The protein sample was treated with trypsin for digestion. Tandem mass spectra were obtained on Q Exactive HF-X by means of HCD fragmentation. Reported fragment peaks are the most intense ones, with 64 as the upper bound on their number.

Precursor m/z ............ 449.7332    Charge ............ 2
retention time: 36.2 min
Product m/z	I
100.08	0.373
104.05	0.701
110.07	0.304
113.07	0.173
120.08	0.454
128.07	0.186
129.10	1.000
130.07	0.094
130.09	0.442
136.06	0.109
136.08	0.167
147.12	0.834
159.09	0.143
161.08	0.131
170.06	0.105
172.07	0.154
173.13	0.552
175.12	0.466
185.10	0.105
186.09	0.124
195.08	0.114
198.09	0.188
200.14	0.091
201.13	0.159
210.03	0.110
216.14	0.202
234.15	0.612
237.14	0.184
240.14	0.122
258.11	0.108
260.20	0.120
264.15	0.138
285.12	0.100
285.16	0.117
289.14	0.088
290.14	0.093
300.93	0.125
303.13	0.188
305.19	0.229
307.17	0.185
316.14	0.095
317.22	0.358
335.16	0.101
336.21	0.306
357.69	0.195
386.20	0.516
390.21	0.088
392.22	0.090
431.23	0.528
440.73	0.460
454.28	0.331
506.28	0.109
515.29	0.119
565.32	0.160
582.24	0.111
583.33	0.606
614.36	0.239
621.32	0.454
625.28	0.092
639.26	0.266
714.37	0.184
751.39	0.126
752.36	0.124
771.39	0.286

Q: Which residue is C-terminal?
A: K (lysine).

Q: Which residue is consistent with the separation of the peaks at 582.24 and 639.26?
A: The gap amounts to 57.02; the matching residue is glycine (G) at residue mass 57.02.

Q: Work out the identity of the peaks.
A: 147.12: y1 +K, 260.20: y2 +L, 317.22: y3 +G, 454.28: y4 +H, 583.33: y5 +E, 714.37: y6 +M, 357.69: y6 2+, 771.39: y7 +G, 386.20: y7 2+, 128.07: b1 +[Formyl]-V, 185.10: b2 +G, 316.14: b3 +M, 582.24: b5 +EH, 639.26: b6 +G, 129.10: y1-H2O, 130.09: y1-NH3, 565.32: y5-H2O, 100.08: a1, 440.73: precursor-H2O 2+, 104.05: Imm-M, 110.07: Imm-H

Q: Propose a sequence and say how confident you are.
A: [Formyl]-VGMEHGLK - highly likely, 90%

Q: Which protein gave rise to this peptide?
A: Small ribosomal subunit protein uS11 (rpsK, A0A1D2KGU2, Brochothrix thermosphacta), residues 73 to 80.